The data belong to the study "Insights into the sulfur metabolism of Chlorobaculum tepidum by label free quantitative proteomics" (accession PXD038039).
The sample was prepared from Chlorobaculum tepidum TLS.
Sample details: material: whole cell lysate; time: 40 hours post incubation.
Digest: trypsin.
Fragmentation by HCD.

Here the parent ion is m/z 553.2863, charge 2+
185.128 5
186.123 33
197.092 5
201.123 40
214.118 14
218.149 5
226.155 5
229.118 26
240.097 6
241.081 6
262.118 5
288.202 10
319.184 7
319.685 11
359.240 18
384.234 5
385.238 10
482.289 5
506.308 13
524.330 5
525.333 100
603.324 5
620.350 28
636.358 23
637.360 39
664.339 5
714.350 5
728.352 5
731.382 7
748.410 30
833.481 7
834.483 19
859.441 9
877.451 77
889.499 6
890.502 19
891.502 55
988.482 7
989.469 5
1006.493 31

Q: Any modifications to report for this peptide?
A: No reportable modification.

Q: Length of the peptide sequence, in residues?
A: Number of residues: 9.

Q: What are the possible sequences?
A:
  VEEQNFAIR (99%)

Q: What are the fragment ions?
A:
185.13 internal-AI
201.12 a2
229.12 b2
262.12 internal-NF
288.20 y2
359.24 y3
506.31 y4
603.32 y5-NH3
620.35 y5
731.38 y6-NH3
748.41 y6
859.44 y7-H2O
877.45 y7
988.48 y8-H2O
989.47 y8-NH3
1006.49 y8